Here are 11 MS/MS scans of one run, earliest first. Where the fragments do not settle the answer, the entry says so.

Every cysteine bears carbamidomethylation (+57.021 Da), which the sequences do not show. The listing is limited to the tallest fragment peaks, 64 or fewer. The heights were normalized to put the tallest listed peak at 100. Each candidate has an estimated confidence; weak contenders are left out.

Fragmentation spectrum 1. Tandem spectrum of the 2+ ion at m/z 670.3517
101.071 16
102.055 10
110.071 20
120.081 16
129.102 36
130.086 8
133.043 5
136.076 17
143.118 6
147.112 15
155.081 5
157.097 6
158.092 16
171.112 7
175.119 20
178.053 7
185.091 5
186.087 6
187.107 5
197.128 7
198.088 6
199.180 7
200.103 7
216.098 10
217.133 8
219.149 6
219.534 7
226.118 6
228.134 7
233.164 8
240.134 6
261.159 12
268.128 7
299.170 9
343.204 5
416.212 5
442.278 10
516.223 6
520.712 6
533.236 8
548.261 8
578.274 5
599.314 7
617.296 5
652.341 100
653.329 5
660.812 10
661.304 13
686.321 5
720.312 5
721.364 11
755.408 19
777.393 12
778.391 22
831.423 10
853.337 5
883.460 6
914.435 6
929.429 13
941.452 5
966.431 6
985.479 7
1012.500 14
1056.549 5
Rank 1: LLQAVENNDAPR
Est. probability: 85%
Alternative assignments: n/a
Observed mass: 1338.689 Da
Fragment matches:
mz,ion
175.119,y1
343.204,y3
686.321,y6
914.435,y8
985.479,y9
158.092,y1-NH3
548.261,y10-H2O++
199.180,a2
101.071,Imm-Q
102.055,Imm-E

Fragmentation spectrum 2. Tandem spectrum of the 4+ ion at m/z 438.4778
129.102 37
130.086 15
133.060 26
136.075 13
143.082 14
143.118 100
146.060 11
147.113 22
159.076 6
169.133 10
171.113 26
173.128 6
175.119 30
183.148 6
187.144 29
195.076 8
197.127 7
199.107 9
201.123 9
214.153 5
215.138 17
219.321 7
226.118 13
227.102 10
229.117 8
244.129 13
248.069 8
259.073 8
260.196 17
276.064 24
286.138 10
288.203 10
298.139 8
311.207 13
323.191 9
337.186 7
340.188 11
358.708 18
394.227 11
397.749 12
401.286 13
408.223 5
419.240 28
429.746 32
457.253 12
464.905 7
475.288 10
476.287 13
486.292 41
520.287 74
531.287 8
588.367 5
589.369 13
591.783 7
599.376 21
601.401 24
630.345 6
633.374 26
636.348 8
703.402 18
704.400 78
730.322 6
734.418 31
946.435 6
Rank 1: SGLTPLHVAAHYDNQK
Est. probability: 90%
Alternative assignments: n/a
Observed mass: 1749.882 Da
Fragment matches:
mz,ion
147.113,y1
946.435,y8
591.783,y10++
464.905,y12+++
129.102,y1-H2O
130.086,y1-NH3
394.227,b8-H2O++
429.746,b9-H2O++
136.075,Imm-Y

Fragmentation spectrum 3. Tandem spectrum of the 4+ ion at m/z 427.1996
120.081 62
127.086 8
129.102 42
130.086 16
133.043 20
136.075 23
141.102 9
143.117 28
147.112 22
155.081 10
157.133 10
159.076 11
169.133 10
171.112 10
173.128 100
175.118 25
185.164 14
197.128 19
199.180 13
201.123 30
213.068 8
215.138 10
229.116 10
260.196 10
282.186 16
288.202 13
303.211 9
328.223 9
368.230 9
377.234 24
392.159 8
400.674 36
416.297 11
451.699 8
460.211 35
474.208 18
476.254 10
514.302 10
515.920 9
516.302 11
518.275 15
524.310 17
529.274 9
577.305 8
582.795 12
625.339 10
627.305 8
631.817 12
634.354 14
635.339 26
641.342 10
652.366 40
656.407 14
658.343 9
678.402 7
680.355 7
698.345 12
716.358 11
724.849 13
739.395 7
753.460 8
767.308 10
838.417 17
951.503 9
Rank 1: CPGESSHICDFIRK
Est. probability: 99%
Alternative assignments: n/a
Observed mass: 1704.769 Da
Fragment matches:
mz,ion
147.112,y1
303.211,y2
416.297,y3
282.186,y4++
838.417,y6
951.503,y7
476.254,y7++
631.817,y10++
724.849,y12++
515.920,y13+++
129.102,y1-H2O
130.086,y1-NH3
133.043,a1
120.081,Imm-F

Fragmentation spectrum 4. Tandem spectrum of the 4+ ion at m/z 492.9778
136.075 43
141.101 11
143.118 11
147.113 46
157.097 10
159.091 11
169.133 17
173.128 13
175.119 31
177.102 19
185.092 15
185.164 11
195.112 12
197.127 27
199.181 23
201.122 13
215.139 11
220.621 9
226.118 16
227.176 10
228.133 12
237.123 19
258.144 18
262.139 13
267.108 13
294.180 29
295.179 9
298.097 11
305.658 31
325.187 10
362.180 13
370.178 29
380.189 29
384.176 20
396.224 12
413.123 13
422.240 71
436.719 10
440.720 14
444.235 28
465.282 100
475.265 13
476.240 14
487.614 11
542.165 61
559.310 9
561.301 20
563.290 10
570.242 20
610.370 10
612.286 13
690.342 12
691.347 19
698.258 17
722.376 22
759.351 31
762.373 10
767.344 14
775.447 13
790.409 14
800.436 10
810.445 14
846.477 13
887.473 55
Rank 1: HCDEVGFNAEEAHNIVK
Est. probability: 90%
Alternative assignments: n/a
Observed mass: 1967.882 Da
Fragment matches:
mz,ion
147.113,y1
610.370,y5
810.445,y7
298.097,b2
413.123,b3
542.165,b4
698.258,b6

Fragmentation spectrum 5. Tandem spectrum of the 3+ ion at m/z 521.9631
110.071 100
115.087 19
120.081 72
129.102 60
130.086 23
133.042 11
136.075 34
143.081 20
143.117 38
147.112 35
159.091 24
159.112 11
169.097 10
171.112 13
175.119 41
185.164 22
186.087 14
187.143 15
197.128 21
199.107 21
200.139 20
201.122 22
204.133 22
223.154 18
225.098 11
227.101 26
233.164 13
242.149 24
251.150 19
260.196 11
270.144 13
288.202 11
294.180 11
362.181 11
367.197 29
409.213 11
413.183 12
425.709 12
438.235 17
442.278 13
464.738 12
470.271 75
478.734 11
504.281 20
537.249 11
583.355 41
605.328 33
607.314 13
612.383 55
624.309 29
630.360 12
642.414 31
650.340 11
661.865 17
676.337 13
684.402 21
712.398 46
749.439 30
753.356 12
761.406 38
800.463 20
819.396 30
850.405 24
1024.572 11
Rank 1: AAVLGQFQHPNILR
Est. probability: 99%
Alternative assignments: n/a
Observed mass: 1562.867 Da
Fragment matches:
mz,ion
175.119,y1
288.202,y2
612.383,y5
749.439,y6
1024.572,y8
605.328,y10++
661.865,y11++
143.081,b2
242.149,b3
504.281,y8-NH3++
115.087,a2
110.071,Imm-H
120.081,Imm-F

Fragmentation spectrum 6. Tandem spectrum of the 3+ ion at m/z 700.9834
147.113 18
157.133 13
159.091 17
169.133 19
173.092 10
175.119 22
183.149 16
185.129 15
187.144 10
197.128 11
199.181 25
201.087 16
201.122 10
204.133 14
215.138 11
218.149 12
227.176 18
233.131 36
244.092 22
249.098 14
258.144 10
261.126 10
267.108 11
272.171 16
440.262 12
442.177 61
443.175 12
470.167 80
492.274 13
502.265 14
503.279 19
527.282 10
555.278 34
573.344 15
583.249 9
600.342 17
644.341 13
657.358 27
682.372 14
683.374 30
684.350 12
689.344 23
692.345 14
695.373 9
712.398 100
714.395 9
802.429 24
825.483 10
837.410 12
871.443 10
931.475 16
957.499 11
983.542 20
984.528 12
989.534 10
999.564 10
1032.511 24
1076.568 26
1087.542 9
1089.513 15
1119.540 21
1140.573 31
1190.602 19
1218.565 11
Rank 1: DQGSYTCVASTELDQDLAK
Est. probability: 99%
Alternative assignments: n/a
Observed mass: 2099.928 Da
Fragment matches:
mz,ion
147.113,y1
218.149,y2
689.344,y6
802.429,y7
931.475,y8
1032.511,y9
1119.540,y10
1190.602,y11
244.092,b2
201.122,y2-NH3

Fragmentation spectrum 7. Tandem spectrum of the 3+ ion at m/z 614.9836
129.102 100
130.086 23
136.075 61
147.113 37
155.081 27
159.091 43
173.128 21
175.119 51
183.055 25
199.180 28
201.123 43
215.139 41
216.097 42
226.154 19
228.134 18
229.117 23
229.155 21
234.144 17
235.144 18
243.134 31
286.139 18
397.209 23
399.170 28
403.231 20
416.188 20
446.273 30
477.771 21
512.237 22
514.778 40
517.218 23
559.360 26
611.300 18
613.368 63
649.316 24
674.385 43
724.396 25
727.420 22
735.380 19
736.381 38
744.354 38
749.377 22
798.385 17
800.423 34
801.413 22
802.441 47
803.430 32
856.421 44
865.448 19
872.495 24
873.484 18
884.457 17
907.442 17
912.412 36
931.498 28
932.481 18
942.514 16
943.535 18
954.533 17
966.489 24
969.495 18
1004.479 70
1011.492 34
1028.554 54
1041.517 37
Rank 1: SQSVDINAPGFNPLAGAGK
Est. probability: 99%
Alternative assignments: n/a
Observed mass: 1841.929 Da
Fragment matches:
mz,ion
147.113,y1
403.231,y5
613.368,y7
727.420,y8
931.498,y10
1028.554,y11
514.778,y11++
216.097,b2
517.218,b5
744.354,b7
129.102,y1-H2O
130.086,y1-NH3

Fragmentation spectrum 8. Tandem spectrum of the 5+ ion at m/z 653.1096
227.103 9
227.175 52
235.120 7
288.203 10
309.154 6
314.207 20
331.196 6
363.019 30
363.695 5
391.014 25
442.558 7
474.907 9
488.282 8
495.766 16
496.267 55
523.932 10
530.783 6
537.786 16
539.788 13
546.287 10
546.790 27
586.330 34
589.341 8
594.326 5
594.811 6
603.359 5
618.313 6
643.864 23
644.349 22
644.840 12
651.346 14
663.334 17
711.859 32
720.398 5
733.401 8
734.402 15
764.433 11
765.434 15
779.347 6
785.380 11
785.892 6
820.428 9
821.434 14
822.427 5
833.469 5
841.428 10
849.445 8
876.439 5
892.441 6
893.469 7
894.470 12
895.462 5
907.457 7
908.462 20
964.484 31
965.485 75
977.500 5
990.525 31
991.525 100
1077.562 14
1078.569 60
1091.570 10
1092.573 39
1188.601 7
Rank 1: KFTQCNIEEYHDFLNSGGGACLFNKPSK
Est. probability: 60%
Alternative assignments: n/a
Observed mass: 3260.512 Da
Fragment matches:
mz,ion
331.196,y3
720.398,y6
618.313,y12++
779.347,b6
892.441,b7
Probable co-eluting peptide: VLTPELYAELR, 2+, precursor 652.37. Ions: y2 288.203, b3 314.207, y4 488.282, y5 651.346, y7 893.469, y8 990.525, y9 1091.570

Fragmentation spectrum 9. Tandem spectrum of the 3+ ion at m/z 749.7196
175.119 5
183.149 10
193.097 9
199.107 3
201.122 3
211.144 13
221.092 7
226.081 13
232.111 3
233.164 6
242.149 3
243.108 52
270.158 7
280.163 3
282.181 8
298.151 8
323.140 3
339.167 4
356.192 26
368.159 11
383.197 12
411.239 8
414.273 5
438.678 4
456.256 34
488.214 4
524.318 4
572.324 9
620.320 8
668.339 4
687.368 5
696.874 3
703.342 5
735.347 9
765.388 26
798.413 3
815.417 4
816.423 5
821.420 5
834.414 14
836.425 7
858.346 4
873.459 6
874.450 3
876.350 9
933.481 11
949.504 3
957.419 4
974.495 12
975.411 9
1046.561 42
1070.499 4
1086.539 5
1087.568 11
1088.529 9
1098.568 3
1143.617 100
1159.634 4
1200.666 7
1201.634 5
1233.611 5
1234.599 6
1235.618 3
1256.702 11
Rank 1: CVGSGGATEGVLLPLAPPDPSPR
Est. probability: 90%
Alternative assignments: n/a
Observed mass: 2246.137 Da
Fragment matches:
mz,ion
175.119,y1
456.256,y4
668.339,y6
765.388,y7
383.197,y7++
836.425,y8
949.504,y9
1046.561,y10
876.350,b10
975.411,b11
858.346,b10-H2O
1070.499,b12-H2O
232.111,a2
282.181,PLA internal

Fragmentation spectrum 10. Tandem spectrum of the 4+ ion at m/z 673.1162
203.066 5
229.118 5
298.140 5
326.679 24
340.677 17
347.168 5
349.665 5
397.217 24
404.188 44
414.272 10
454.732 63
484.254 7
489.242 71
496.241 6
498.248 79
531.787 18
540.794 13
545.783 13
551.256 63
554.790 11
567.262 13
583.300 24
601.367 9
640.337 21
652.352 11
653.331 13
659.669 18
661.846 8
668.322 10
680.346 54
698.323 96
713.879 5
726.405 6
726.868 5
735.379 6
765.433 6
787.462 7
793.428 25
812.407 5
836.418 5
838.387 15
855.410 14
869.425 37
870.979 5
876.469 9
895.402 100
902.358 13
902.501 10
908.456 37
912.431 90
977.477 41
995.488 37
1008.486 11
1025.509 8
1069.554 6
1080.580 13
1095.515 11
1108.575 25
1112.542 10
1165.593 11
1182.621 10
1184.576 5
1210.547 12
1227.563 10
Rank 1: SPESLPGPALEDIAIKWEDKVPGLK
Est. probability: 60%
Alternative assignments: n/a
Observed mass: 2688.436 Da
Fragment matches:
mz,ion
414.272,y4
870.979,y15++
668.322,b7
836.418,b9
496.241,b5-H2O

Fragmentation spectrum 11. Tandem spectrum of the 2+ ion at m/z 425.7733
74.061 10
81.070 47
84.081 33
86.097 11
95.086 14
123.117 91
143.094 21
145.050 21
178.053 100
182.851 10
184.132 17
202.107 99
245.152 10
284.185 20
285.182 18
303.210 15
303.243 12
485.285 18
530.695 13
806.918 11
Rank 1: GHKKPRK
Est. probability: 60%
Alternative assignments: n/a
Observed mass: 849.532 Da
Fragment matches:
mz,ion
303.210,y2
84.081,Imm-K-NH3

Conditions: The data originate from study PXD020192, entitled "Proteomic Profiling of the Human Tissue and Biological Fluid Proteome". The origin of the sample is Homo sapiens. Enzymatic digestion was performed using trypsin. Instrument and fragmentation method: Q Exactive HF, HCD.